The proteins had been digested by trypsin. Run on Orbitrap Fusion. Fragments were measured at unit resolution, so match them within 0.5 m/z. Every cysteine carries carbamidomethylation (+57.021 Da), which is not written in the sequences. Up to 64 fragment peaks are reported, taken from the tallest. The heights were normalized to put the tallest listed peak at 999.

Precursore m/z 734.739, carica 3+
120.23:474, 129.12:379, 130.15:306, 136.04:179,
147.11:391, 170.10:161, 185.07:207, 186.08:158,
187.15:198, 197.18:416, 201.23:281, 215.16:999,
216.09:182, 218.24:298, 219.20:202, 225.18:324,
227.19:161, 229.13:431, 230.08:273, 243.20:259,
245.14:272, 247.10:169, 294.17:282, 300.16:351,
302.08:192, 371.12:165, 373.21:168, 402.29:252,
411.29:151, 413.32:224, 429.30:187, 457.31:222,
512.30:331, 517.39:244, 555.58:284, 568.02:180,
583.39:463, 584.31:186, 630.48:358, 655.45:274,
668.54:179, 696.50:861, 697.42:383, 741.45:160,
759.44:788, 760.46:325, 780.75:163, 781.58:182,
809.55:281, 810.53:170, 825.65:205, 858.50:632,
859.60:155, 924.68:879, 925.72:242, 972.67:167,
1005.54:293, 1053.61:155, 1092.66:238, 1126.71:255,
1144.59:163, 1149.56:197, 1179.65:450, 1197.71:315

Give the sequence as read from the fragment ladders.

The precursor at m/z 734.739, charge 3+, has a neutral mass of 2201.195 Da.

y ladder (C-terminus first), start = water + proton (19.018):
y1 147.11: +128.09 = K/Q
y2 218.24: +71.13 = A
y4 402.29: +184.05 = possibly A + L/I, or P + S (order not shown)
y5 517.39: +115.10 = D
y6 630.48: +113.09 = L/I
y7 759.44: +128.96 = E
y8 858.50: +99.06 = V
y9 1005.54: +147.04 = F
y10 1092.66: +87.12 = S
y11 1149.56: +56.90 = G
Last y ion to MH+: 1052.64 = a gap, left open

From a start of one proton (1.007), the b ions read from the N-terminal end:
b? 512.30: +511.29 = a gap, left open
b? 583.39: +71.09 = A
b? 696.50: +113.11 = L/I
b? 809.55: +113.05 = L/I
b? 924.68: +115.13 = D
b? 1053.61: +128.93 = E
b? 1197.71: +144.10 = possibly G + S (order not shown)

What the steps support is [511.29]ALLDEGSFVELD[184.05]A(K/Q); they leave the rest open. L = Leu or Ile.

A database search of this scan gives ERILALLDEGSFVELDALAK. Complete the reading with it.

- ERIL: calculated 511.312, observed 511.29
- AL: calculated 184.121, observed 184.05
Whole peptide: calculated 2201.194 Da, measured 2201.195.

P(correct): 98%
Assigned peaks: 120.23 (immonium F), 129.12 (y1-H2O), 147.11 (y1), 218.24 (y2), 402.29 (y4), 512.30 (b4), 517.39 (y5), 583.39 (b5), 584.31 (b5 13C), 630.48 (y6), 696.50 (b6), 741.45 (y7-H2O), 759.44 (y7), 760.46 (y7 13C), 781.58 (a7), 809.55 (b7), 858.50 (y8), 859.60 (y8 13C), 924.68 (b8), 925.72 (b8 13C), 1005.54 (y9), 1053.61 (b9), 1092.66 (y10), 1149.56 (y11), 1179.65 (b11-H2O), 1197.71 (b11)